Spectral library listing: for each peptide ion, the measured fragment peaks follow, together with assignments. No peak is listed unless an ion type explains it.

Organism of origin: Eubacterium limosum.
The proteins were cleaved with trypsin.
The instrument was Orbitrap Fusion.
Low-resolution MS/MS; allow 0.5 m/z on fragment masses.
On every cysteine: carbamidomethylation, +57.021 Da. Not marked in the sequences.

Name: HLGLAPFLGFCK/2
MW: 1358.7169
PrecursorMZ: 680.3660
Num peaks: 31
223.2 10 a2
251.2 31 b2
307.2 3 y2
308.2 5 b3
393.3 5 a4
421.3 12 b4
422.4 2 b4 iso1
464.4 5 a5
492.3 29 b5
511.3 6 y4
612.0 5 y11++
624.4 5 y5
671.6 35 prec-H2O++
736.5 3 b7
849.6 7 b8
850.6 4 b8 iso1
868.5 52 y7
869.5 22 y7 iso1
906.6 3 b9
907.6 1 b9 iso1
939.5 32 y8
940.5 14 y8 iso1
1052.6 8 y9
1053.6 7 b10
1054.7 2 b10 iso1
1109.7 100 y10
1110.6 56 y10 iso1
1213.7 2 b11
1214.7 1 b11 iso1
1222.7 12 y11
1223.7 8 y11 iso1
Confidence: secure

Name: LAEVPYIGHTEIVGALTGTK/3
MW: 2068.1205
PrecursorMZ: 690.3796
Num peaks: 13
314.2 6 b3
413.3 11 b4
414.3 2 b4 iso1
642.6 4 y13++
647.4 5 y7
648.3 2 y7 iso1
655.5 44 b6-H2O
662.6 5 b12++
712.0 3 b13++
829.3 100 y16++
878.7 15 y17++
943.2 38 y18++
978.8 3 y19++
Confidence: secure